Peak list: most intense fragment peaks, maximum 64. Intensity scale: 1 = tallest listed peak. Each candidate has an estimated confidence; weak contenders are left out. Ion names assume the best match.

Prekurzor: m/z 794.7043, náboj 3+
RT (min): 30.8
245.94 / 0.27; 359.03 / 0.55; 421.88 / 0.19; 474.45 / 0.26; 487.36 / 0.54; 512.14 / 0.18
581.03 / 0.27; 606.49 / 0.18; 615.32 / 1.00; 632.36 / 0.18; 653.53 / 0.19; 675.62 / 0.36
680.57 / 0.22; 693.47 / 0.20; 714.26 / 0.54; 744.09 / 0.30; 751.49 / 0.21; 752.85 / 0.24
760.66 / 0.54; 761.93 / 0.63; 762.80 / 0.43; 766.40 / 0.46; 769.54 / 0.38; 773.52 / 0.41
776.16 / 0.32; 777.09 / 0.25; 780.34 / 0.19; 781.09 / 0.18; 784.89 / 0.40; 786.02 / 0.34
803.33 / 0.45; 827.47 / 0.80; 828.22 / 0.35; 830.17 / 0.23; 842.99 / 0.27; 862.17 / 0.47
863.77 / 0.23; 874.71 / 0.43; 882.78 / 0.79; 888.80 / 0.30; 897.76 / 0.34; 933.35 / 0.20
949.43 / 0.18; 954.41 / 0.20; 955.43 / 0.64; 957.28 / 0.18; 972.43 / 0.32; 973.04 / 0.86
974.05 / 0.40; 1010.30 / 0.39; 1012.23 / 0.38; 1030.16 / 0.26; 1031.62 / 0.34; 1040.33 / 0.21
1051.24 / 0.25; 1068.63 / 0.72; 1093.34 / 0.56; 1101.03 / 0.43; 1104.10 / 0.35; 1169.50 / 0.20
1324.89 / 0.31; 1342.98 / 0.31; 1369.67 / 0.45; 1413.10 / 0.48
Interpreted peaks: 245.94: y2; 359.03: y3; 862.17: y7; 933.35: y8; 1093.34: y9; 675.62: y11²⁺; 863.77: y14²⁺; 957.28: y16²⁺; 803.33: b7; 760.66: b13²⁺; 1012.23: b17²⁺; 1068.63: b18²⁺; 581.03: b10²⁺ or b5-H2O
Sequences that fit:
#1 LIDQEGFTQEQC[Carbamidomethyl]AEQMDIAR	almost certain, 99%
Modifications: carbamidomethylation on C12
Elemental formula: C98H156N28O37S2
Calculated mass: 2381.0628 Da
Share of listed intensity explained: 22%
Observed mass: 2381.091 Da
Order not fixed by the main ion series: L1-Q4, E5-G6, T8-Q9, E10-Q11, E14-D17, A19-R20

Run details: Sample organism: Trichococcus patagoniensis. The study examines cold adaptation in the psychrotolerant bacterium Trichococcus patagoniensis, which grows best at 30 °C but can grow below 0 °C and produces exopolysaccharide in the cold. Proteomes of cells grown at 0 °C and 30 °C were compared in quadruplicate cultures. Each sample was split into 4 gel slices, and the exopolysaccharide was characterised. Experimental condition: strain: DSM 18806T; material: cells; treatment: growth at 0 °C; extract: French press lysate, in-gel tryptic digest; fraction: gel slice d. Protease: trypsin. The measurements used LTQ Orbitrap as the mass spectrometer and CID for fragmentation. Fragment tolerance: 0.5 m/z.